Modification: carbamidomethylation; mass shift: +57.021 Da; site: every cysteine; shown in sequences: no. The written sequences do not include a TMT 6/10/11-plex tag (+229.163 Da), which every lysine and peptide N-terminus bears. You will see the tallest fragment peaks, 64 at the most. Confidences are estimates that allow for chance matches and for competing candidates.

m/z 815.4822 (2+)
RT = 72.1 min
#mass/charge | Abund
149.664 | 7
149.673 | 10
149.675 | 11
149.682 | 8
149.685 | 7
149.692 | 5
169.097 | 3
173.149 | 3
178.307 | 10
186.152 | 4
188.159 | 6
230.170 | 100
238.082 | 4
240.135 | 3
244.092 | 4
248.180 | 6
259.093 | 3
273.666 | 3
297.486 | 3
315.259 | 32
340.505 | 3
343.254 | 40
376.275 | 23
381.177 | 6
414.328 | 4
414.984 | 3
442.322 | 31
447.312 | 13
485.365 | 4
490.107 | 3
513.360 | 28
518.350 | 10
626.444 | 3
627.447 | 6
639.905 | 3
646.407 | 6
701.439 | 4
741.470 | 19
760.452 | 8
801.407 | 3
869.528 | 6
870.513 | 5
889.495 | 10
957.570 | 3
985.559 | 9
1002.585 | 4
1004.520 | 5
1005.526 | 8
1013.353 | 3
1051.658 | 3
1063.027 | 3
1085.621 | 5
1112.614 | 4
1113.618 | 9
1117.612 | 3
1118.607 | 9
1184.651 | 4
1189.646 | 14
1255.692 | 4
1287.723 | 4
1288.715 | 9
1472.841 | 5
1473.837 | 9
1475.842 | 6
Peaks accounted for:
  376.275 y1
  447.312 y2
  518.350 y3
  646.407 y4
  760.452 y5
  889.495 y6
  1004.520 y7
  1117.612 y8
  343.254 b1
  442.322 b2
  513.360 b3
  626.444 b4
  741.470 b5
  870.513 b6
  1112.614 b8
  315.259 a1
  414.328 a2
  485.365 a3
  244.092 int. EN
  230.170 intact tag
Candidate: IVALDENQAAK - 99%
Molecular formula: C66[13C]8H126N16[15N]2O22; Mass error: -0.3 ppm; Explained intensity: 59%; Backbone bonds with an ion: 10 of 10; Organism: Mus musculus; Peptide ends: one end was not made by the enzyme; Residues whose order the peaks leave open: none

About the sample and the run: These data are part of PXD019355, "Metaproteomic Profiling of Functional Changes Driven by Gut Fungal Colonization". This one is from Mus musculus. Enzyme: trypsin. Instrument used: Orbitrap Fusion Lumos. Fragmentation used: HCD.